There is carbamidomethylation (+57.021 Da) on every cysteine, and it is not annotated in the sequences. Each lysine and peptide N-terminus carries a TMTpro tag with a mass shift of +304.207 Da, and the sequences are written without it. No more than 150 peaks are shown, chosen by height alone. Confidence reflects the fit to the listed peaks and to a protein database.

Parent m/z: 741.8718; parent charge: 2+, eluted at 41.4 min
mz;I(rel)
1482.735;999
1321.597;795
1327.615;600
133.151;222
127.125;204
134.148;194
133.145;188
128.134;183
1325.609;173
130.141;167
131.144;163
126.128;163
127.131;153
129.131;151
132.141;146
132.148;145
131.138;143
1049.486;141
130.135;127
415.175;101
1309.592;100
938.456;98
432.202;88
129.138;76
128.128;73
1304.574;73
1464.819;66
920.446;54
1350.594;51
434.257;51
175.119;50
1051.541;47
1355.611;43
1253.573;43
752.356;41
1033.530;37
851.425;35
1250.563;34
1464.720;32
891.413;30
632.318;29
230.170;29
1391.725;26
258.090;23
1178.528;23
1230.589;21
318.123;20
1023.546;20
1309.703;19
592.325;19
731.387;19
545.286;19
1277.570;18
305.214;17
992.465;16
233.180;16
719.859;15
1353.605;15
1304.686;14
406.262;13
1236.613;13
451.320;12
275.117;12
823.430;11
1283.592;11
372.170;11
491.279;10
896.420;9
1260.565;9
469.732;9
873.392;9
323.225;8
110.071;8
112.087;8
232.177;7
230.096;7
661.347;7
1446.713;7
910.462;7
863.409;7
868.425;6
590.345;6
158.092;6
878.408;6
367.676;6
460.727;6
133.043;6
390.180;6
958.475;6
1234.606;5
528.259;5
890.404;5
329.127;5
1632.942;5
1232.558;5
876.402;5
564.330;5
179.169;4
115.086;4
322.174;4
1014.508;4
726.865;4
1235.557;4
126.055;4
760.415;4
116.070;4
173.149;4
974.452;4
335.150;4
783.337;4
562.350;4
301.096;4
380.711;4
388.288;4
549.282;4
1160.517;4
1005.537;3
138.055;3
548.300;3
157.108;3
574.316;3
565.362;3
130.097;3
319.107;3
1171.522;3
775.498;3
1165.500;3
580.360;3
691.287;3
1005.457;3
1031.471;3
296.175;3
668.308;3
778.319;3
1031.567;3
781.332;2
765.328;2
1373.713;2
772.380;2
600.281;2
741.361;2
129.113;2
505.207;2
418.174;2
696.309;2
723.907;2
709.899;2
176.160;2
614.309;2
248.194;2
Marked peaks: 112.087 imm(R-NH3), 126.128 reporter ion, 127.125 reporter ion, 127.131 reporter ion, 128.128 reporter ion, 128.134 reporter ion, 129.113 imm(R), 129.131 reporter ion, 129.138 reporter ion, 130.135 reporter ion, 130.141 reporter ion, 131.138 reporter ion, 131.144 reporter ion, 132.141 reporter ion, 132.148 reporter ion, 133.043 imm(C(cam)), 133.145 reporter ion, 133.151 reporter ion, 134.148 reporter ion, 157.108 y1-H2O, 158.092 y1-NH3, 175.119 y1, 301.096 int GTC-H2O, 305.214 cleaved tag, 318.123 y2-NH3, 319.107 int GTC, 335.150 y2, 406.262 a1, 415.175 y3-NH3, 418.174 int GTCV, 432.202 y3, 434.257 b1, 491.279 b2, 528.259 y4-NH3, 545.286 y4, 564.330 a3, 574.316 b3-H2O, 592.325 b3, 614.309 y5-H2O, 632.318 y5, 731.387 y6, 752.356 b4, 823.430 a5, 851.425 b5, 891.413 y7, 910.462 a6, 920.446 b6-H2O, 938.456 b6, 974.452 y8-H2O, 992.465 y8, 1023.546 a7, 1031.471 y9-H2O, 1033.530 b7-H2O, 1049.486 y9, 1051.541 b7, 1482.735 precursor
Top hit: EGTCVSIPCR
Match probability: 99%
Other contenders: none in contention
Mods: only the fixed ones; Monoisotopic mass: 1481.7291 Da; Error: -0.1 ppm; Matched intensity: 64%; Cleavages seen: 9 of 9; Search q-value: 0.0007; Source protein: Myelin-associated glycoprotein (Mag, P07722); Position in protein: 34-43; Protein's organism: Rattus norvegicus; Observed mass: 1481.729 Da; Cleavage: one end was not made by the enzyme

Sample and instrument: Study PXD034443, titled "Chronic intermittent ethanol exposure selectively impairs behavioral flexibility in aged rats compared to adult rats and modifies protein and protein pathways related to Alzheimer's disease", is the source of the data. The origin of the sample is Rattus norvegicus. The sample: material: hippocampus; time: young adult (8 weeks old at start); tmt mix: ethanol gavage and water gavage rats; fraction: 18. Digestion enzyme: trypsin. Instrument: Q Exactive HF.